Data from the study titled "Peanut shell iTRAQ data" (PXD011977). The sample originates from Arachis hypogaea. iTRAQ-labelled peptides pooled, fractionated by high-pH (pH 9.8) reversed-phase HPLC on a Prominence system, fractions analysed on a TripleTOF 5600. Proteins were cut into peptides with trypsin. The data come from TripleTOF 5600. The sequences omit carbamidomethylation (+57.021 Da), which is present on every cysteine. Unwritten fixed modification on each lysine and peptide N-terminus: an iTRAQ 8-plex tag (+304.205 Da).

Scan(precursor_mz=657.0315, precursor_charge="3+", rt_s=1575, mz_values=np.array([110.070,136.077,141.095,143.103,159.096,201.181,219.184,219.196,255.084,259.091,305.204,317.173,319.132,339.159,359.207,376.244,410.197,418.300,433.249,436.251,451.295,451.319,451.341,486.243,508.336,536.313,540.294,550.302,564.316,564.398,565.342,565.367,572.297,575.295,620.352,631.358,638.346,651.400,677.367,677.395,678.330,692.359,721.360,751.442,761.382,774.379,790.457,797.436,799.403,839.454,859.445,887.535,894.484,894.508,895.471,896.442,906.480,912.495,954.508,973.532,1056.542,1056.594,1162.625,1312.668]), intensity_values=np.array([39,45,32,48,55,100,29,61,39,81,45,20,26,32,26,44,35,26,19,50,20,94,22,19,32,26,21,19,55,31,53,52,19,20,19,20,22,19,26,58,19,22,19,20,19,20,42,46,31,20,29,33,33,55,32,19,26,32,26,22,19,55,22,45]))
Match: AGMIPLQM[Oxidation]ELGGK, 0.99
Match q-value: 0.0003
Stretches of unproven order: G2-M3, P5-L6, E9-L10
Peak assignments:
mz,ion
451.319,y1
508.336,y2
565.367,y3
954.508,y6
797.436,y12++
376.244,b1
564.316,b3
677.395,b4
887.535,b6
1162.625,b8
790.457,y5-NH3
638.346,y9-NH3++
536.313,a3